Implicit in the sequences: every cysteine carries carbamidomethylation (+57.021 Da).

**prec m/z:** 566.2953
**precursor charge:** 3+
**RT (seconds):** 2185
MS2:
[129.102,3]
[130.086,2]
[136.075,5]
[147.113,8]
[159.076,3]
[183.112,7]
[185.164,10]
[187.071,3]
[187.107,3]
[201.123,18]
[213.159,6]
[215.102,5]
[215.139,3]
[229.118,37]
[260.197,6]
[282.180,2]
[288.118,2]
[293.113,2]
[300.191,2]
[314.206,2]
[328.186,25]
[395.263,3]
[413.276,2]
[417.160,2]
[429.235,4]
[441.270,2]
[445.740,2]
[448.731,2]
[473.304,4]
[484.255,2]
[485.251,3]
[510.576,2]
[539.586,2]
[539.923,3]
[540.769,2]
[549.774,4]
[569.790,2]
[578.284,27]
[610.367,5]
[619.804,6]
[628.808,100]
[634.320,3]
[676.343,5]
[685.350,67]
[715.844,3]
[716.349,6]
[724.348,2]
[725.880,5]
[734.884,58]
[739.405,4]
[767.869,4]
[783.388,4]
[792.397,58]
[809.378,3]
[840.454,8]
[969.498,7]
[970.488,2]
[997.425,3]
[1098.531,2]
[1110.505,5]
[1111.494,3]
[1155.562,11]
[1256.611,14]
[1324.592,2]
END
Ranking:
* IDVITGEETEHNVLK: 99%
Modified residues: none
Calculated monoisotopic mass: 1695.8679 Da
Precursor mass error: -2.3 ppm
Bond coverage: 13 of 14
Stretches of unproven order: N12-V13
Fragment annotation: 628.808 is y(11)++ | 685.350 is y(12)++ | 734.884 is y(13)++ | 792.397 is y(14)++ | 229.118 is b(2) | 578.284 is y(10)++ | 328.186 is b(3) | 201.123 is a(2) | 1256.611 is y(11) | 1155.562 is y(10) | 185.164 is internal-VI-CO | 147.113 is y(1) | 840.454 is y(7) | 969.498 is y(8) | 213.159 is internal-VI | 619.804 is y(11)-H2O++ | 260.197 is y(2) | 215.102 is internal-DV | 725.880 is y(13)-H2O++ | 610.367 is y(5) | 676.343 is y(12)-H2O++ | 739.405 is y(6) | 473.304 is y(4) | 429.235 is internal-DVIT | 783.388 is y(14)-H2O++ | 549.774 is y(9)++ | 159.076 is internal-TG | 215.139 is internal-IT | 129.102 is y(1)-H2O | 485.251 is y(8)++ | 187.107 is internal-DV-CO | 187.071 is internal-GE | 288.118 is internal-TGE | 1098.531 is y(9) | 413.276 is a(4) | 300.191 is a(3) | 417.160 is internal-TGEE | 130.086 is y(1)-NH3 | 441.270 is b(4) | 540.769 is y(9)-H2O++ | 314.206 is internal-VIT

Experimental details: The sample: run type: standard. Fragmented using HCD. Sample: chemically synthesised peptides.